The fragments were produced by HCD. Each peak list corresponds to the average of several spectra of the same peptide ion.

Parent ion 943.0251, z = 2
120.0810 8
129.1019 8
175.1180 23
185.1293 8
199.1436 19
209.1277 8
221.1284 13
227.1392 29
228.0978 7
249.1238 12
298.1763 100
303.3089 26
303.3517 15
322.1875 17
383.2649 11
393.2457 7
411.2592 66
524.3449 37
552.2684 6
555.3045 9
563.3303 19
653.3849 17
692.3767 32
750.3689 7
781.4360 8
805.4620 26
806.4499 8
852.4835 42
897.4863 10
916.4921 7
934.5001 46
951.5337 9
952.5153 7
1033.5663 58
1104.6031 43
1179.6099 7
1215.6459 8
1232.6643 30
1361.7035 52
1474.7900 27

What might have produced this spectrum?
[Acetyl]-ALALLEQAVEIEQLFR - 99%

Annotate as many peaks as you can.
120.0810,imm. F
175.1180,y1
185.1293,LA internal
199.1436,a2
209.1277,b2-H2O
227.1392,b2
298.1763,b3
322.1875,y2
383.2649,a4
393.2457,b4-H2O
411.2592,b4
524.3449,b5
563.3303,y4
653.3849,b6
692.3767,y5
805.4620,y6
852.4835,b8
916.4921,y7-H2O
934.5001,y7
1033.5663,y8
1104.6031,y9
1215.6459,y10-NH3
1232.6643,y10
1361.7035,y11
1474.7900,y12

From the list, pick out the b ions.
b2, b3, b4, b5, b6 and b8.

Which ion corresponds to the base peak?
m/z 298.1763, ion b3, the first 3 residues (ALA), charge 1+.